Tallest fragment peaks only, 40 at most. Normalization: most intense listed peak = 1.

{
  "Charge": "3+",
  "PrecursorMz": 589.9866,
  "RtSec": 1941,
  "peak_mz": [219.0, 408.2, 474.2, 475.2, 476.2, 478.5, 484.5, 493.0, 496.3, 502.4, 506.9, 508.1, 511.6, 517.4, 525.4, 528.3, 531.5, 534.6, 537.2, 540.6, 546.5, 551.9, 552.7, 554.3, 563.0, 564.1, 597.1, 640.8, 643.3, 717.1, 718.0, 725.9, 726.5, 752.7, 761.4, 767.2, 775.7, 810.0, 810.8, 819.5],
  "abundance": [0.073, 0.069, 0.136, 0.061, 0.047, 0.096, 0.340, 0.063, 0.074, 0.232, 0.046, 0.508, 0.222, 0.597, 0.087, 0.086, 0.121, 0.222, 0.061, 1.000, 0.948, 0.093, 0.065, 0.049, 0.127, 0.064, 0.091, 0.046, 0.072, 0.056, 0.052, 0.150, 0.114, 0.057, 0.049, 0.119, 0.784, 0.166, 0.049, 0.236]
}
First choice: DRKKDKNVAHSGNVSL
P(correct): 0.90
Chemical formula: C73H126N26O25; Monoisotopic mass: 1766.9387 Da; Precursor error: -0.4 ppm; Bond coverage: 7 of 15; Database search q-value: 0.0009; Measured neutral mass: 1766.938 Da; Order taken from the database: R2-D5, K6-V8, A9-H10, S11-N13
Labelled peaks: 219.0 [y2]; 484.5 [b13+++]; 493.0 [b8++]; 517.4 [b14+++]; 528.3 [b4 or b9++]; 546.5 [b15+++]; 551.9 [y15+++]; 554.3 [y11-H2O++]; 563.0 [y11++]; 597.1 [b10++]; 643.3 [b5]; 725.9 [b13++]; 775.7 [b14++]; 810.0 [b15-H2O++]

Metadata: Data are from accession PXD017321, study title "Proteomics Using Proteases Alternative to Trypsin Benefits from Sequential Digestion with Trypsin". The biological material was derived from Schizosaccharomyces pombe OY26. Recorded for this sample: strain: oy26; material: whole cell lysate; extract: in-gel digest with AspN. For digestion, Asp-N was used. Acquisition: CID on LTQ Orbitrap Elite. Low-resolution MS/MS; allow 0.5 m/z on fragment masses.